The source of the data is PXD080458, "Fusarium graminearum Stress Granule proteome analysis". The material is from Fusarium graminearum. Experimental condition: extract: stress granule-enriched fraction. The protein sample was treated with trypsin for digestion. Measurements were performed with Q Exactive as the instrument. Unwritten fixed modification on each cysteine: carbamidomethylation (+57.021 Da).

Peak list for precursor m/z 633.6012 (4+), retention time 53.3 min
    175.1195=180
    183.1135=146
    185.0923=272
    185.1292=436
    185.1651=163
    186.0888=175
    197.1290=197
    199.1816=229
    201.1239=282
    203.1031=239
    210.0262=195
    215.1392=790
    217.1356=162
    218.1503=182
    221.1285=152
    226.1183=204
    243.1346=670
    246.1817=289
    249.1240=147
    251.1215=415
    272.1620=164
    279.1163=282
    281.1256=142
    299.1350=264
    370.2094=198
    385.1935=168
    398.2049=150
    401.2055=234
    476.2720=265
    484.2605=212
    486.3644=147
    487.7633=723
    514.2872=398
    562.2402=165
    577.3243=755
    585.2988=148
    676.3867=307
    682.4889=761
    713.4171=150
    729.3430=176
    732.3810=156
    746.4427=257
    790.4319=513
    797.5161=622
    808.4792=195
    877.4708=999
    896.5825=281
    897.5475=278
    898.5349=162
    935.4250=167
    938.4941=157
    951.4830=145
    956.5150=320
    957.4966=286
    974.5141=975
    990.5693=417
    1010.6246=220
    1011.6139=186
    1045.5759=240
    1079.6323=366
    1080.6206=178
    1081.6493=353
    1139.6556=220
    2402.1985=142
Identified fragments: 183.11 [internal-VT-H2O]; 185.09 [internal-PS]; 201.12 [internal-VT]; 203.10 [internal-TT]; 215.14 [a(2)]; 221.13 [internal-TF-CO]; 243.13 [b(2)]; 246.18 [y(2)]; 249.12 [internal-TF]; 272.16 [internal-TGI]; 281.13 [internal-PSN-H2O]; 299.14 [internal-PSN]; 385.19 [internal-PGMV]; 398.20 [internal-PSNV]; 401.21 [b(4)]; 476.27 [y(4)]; 484.26 [internal-PGMVV]; 487.76 [y(9)++]; 514.29 [b(5)]; 577.32 [y(5)]; 676.39 [y(6)]; 790.43 [y(7)]; 877.47 [y(8)]; 956.52 [y(9)-H2O]; 957.50 [y(9)-NH3]; 974.51 [y(9)]; 1139.66 [b(11)]
Peptide call: IETGIIKPGMVVTFAPSNVTTEVK
Estimated probability: 90%
Monoisotopic mass: 2530.3717 Da | Precursor mass error: +1.6 ppm | Intensity explained: 53% | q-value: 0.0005 | Residues the ladder does not order: I1-E2, T3-G4, I6-V11, V12-A15, T21-E22, V23-K24